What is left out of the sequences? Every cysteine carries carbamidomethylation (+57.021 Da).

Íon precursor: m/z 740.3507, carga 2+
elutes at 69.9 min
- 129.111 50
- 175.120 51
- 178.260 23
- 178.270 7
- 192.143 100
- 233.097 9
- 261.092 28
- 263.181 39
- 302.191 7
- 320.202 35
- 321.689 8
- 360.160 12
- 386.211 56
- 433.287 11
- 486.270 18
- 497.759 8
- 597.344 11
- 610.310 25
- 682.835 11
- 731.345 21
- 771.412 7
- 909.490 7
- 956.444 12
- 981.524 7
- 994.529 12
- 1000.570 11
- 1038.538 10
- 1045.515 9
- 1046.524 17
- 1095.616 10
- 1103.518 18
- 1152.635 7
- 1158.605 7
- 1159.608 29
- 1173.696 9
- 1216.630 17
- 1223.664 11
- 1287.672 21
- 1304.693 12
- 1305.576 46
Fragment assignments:
m/z 175.120: y1
m/z 233.097: a2
m/z 261.092: b2
m/z 360.160: b3
m/z 386.211: y6++
m/z 486.270: y4
m/z 610.310: y10++
m/z 731.345: parent-H2O++
m/z 771.412: y6
m/z 956.444: y8-NH3
m/z 1103.518: y9-NH3
m/z 1305.576: b11
Candidate: MEVFSDERPVDR (90%)
Mods: none; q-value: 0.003; Protein's organism: Rhizobium etli; Order taken from the database: M1-E2, F4-D6, E7-R8, P9-D11

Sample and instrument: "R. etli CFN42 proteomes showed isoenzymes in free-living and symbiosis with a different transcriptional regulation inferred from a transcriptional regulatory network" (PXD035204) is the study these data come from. The analysed material came from Rhizobium etli CFN 42. Sample details: strain: CFN42; material: bacteroids from root nodules; setting: symbiosis with Phaseolus vulgaris; time: 18 days post-inoculation. The proteins were cleaved with trypsin. Measured on LTQ (HCD).